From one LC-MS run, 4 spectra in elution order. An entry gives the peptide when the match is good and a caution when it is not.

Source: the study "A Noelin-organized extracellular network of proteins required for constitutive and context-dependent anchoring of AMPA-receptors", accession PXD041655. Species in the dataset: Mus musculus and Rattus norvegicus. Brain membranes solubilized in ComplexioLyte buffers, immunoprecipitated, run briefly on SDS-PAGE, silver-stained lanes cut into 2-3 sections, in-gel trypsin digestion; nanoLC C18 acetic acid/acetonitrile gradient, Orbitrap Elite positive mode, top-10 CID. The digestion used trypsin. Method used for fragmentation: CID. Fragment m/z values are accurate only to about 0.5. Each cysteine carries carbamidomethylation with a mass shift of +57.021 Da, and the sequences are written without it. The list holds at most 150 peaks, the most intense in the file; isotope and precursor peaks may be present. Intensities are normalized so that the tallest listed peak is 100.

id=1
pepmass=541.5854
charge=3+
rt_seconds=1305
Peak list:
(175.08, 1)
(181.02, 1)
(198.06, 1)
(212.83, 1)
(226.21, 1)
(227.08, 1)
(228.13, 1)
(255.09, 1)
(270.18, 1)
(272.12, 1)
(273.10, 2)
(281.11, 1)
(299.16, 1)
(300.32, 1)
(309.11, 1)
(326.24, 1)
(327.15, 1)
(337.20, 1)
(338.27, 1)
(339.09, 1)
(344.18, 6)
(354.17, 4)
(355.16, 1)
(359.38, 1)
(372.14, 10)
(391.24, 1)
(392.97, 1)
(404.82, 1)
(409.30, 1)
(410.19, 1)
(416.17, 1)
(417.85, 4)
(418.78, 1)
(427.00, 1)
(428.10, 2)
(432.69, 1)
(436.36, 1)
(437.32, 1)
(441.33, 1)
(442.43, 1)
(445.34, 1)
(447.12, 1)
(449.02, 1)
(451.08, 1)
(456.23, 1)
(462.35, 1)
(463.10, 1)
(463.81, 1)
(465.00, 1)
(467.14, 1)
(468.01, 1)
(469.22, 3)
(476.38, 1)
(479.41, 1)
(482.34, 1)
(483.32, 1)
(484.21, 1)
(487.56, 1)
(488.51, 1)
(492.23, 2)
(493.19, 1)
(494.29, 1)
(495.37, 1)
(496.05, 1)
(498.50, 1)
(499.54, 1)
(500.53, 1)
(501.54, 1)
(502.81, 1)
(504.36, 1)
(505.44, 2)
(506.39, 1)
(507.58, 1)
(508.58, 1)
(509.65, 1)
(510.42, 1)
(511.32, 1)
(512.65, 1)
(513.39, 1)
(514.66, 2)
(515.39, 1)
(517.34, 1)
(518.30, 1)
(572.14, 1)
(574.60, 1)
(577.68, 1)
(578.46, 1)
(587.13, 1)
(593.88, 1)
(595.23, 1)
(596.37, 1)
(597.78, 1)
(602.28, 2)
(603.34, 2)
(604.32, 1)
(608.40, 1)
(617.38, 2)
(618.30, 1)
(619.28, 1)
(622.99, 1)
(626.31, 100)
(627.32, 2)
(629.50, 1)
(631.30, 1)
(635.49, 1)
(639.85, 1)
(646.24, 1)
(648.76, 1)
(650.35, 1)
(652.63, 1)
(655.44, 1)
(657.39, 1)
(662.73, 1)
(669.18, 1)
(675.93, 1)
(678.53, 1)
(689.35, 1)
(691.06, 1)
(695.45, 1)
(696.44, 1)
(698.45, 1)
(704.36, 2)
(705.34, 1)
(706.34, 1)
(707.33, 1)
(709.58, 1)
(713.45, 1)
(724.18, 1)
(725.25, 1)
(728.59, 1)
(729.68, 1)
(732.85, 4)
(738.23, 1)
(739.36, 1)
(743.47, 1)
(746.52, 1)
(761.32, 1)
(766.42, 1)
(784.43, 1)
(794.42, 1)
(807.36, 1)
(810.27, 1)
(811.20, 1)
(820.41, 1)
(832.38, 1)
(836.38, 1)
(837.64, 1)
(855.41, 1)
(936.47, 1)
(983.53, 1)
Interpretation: TGGGVPGSSSPHPGTGS[Formyl]R (speculative); alternatively TGGGVPGSSSPHPGT[Formyl]GSR (speculative)
Fragment assignments (first sequence): a5 at 344.18 | b5-18 at 354.17 | b5-18 M+1 at 355.16 | b5 at 372.14 | y13(3+) at 417.85 | b6 at 469.22 | y13-18(2+) at 617.38 | y13(2+) at 626.31 | y16(2+) at 732.85

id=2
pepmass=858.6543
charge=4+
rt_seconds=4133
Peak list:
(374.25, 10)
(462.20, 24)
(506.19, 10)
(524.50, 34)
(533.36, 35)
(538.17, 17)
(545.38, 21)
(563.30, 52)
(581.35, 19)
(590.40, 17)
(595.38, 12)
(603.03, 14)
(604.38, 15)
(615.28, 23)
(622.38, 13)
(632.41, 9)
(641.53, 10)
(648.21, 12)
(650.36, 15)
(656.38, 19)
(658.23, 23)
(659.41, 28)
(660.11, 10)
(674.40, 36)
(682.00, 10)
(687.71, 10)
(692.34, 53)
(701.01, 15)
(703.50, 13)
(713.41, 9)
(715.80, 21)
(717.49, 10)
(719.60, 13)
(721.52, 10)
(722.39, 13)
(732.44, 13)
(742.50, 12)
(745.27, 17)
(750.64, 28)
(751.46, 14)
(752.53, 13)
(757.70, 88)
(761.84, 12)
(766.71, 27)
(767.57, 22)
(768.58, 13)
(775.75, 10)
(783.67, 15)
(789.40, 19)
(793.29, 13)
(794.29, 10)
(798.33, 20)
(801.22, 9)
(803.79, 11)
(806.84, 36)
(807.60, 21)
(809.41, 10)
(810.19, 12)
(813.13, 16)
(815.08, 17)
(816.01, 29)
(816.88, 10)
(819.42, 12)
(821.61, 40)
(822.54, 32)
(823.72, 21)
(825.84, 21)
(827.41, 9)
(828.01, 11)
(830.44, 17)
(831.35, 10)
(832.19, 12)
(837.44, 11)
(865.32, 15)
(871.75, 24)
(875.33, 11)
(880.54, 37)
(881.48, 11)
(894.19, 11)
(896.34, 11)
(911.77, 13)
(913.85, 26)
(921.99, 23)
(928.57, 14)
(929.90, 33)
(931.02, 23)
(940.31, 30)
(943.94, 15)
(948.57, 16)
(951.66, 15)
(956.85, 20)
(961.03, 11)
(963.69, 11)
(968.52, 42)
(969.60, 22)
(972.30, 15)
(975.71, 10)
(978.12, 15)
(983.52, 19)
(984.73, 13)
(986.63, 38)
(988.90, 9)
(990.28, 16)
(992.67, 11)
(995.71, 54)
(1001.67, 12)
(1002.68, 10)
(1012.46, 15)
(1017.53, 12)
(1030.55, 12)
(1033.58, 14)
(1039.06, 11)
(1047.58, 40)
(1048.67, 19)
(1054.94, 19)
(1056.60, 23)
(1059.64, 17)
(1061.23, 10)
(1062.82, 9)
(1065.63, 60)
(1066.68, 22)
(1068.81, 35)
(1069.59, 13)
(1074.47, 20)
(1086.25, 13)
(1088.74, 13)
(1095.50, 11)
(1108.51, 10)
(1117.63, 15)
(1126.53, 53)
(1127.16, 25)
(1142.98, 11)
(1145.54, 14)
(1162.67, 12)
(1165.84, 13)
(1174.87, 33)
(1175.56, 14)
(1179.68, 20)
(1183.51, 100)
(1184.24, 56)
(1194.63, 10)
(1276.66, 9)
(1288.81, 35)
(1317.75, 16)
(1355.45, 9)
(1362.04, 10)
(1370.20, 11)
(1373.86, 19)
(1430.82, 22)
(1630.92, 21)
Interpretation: LPLMYSHPYSQITVETEFDNPIYETGETR selected as M+1 (firm)
Modifications: none
Fragment assignments: y4 at 462.20 | y9(2+) at 533.36 | y5 at 563.30 | y6 at 692.34 | b14(2+) at 816.01 | b15(2+) at 880.54 | y8 at 968.52 | y8 M+1 at 969.60 | b17-18(2+) at 986.63 | b17(2+) at 995.71 | y9 at 1065.63 | y9 M+1 at 1066.68 | b19(2+) at 1126.53 | y10 at 1179.68 | b20(2+) at 1183.51 | b22(2+) at 1288.81 | b11 at 1317.75 | b23(2+) at 1370.20 | b12 at 1430.82 | b14 at 1630.92

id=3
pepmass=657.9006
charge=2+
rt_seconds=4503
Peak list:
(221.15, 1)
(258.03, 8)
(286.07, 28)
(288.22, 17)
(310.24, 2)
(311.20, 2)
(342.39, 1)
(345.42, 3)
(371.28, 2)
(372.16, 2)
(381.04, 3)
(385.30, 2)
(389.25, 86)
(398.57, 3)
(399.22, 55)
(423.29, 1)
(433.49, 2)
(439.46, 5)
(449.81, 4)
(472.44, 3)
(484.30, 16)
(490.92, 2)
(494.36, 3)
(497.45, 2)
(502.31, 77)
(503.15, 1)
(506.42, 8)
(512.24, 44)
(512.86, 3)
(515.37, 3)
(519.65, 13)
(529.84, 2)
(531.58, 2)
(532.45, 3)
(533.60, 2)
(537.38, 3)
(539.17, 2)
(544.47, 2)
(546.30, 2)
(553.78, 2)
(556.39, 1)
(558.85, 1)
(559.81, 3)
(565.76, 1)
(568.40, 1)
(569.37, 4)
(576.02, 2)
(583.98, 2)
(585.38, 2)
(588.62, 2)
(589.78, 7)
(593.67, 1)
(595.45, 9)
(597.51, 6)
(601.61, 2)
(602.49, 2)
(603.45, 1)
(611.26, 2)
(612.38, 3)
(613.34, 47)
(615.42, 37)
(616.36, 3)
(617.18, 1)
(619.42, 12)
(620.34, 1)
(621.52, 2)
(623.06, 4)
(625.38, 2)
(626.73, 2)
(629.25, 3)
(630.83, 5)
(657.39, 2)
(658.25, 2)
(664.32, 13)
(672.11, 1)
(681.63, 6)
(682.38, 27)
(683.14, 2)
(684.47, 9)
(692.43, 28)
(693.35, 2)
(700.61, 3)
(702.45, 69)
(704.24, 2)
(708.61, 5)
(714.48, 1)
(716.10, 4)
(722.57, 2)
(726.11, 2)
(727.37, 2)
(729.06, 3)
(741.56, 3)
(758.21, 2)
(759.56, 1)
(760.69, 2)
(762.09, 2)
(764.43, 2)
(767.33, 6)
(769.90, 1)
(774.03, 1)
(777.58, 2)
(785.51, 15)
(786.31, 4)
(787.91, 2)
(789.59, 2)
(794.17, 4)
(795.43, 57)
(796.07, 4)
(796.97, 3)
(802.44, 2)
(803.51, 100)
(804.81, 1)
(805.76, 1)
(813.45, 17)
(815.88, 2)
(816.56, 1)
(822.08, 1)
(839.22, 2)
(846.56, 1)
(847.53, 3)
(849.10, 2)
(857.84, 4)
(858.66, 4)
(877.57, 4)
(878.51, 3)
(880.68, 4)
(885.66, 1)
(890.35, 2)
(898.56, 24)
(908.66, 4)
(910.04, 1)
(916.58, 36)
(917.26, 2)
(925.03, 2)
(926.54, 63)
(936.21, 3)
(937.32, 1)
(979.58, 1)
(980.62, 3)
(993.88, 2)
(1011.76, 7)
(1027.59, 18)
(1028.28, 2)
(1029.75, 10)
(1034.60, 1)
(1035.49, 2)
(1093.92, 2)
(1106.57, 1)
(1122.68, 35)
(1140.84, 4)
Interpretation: [Formyl]-SGLLLTSILTIR (fair); alternatively [Formyl]-SGLLLTSILTLR (speculative); alternatively S[Formyl]GLLLTSILTIR (speculative)
Fragment assignments (first sequence): a3 at 258.03 | b3 at 286.07 | y2 at 288.22 | y3 at 389.25 | b4 at 399.22 | a5 or y4-18 at 484.30 | b5-18 at 494.36 | y4 at 502.31 | y4 M+1 at 503.15 | y9-18(2+) at 506.42 | b5 at 512.24 | a6 at 585.38 | b6-18 at 595.45 | b6 at 613.34 | y5 at 615.42 | y5 M+1 at 616.36 | b7-18 at 682.38 | y6-18 at 684.47 | y6 at 702.45 | y7-18 or a8 at 785.51 | b8-18 at 795.43 | y7 at 803.51 | b8 at 813.45 | y8-18 or a9 at 898.56 | y8 at 916.58 | b9 at 926.54 | b10 at 1027.59 | y9 at 1029.75 | b11-18 at 1122.68

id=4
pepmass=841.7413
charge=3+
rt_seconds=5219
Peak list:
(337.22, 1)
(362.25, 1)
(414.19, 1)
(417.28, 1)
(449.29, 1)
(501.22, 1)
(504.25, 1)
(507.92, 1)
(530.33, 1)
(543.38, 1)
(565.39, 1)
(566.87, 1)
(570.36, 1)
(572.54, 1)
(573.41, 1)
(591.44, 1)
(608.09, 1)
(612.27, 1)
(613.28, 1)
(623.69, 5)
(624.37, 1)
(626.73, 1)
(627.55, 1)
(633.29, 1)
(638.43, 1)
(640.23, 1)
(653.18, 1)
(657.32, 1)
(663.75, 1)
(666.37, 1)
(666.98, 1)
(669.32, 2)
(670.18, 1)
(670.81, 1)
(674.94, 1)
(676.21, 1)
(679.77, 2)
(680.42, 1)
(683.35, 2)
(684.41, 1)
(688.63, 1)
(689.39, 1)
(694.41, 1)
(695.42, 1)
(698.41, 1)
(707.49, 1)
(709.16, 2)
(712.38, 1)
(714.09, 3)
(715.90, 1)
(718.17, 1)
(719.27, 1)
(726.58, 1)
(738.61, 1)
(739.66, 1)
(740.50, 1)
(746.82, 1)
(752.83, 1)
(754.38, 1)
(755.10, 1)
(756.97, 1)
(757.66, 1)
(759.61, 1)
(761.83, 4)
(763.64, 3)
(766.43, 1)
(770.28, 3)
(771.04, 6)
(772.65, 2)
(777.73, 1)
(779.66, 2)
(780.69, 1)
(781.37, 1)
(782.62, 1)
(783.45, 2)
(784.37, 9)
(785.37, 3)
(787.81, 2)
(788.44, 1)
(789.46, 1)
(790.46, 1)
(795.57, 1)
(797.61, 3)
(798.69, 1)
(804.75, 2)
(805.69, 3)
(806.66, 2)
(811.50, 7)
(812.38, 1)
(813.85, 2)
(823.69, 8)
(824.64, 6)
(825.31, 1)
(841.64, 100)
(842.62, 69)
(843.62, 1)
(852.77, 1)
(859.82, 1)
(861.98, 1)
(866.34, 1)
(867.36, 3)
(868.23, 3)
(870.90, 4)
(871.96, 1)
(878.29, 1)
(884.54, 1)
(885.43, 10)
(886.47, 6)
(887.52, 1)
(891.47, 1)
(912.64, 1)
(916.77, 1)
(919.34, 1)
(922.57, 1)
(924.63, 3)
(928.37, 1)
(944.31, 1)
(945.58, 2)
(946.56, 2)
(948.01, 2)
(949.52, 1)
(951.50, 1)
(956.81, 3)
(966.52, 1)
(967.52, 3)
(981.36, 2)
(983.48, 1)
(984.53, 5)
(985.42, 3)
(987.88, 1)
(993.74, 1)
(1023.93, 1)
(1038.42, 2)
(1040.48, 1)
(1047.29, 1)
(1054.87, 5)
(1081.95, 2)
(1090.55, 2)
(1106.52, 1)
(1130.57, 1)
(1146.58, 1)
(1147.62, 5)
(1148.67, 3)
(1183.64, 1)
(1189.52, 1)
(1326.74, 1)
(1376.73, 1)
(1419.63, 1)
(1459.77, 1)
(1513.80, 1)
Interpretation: RSAGEAFIICGTLYVTN[Deamidated]GYSGGTK (good)
Modifications: deamidation on N17
Fragment assignments: y4 at 362.25 | y5 at 449.29 | b5 at 501.22 | y6 at 612.27 | y7 at 669.32 | y7 M+1 at 670.18 | b7 at 719.27 | y8 at 784.37 | y8 M+1 at 785.37 | b16(2+) at 870.90 | y9 at 885.43 | y9 M+1 at 886.47 | b9 at 945.58 | b18(2+) at 956.81 | y10-18 at 966.52 | y10 at 984.53 | y10 M+1 at 985.42 | y11 at 1147.62 | y11 M+1 at 1148.67 | b13 at 1376.73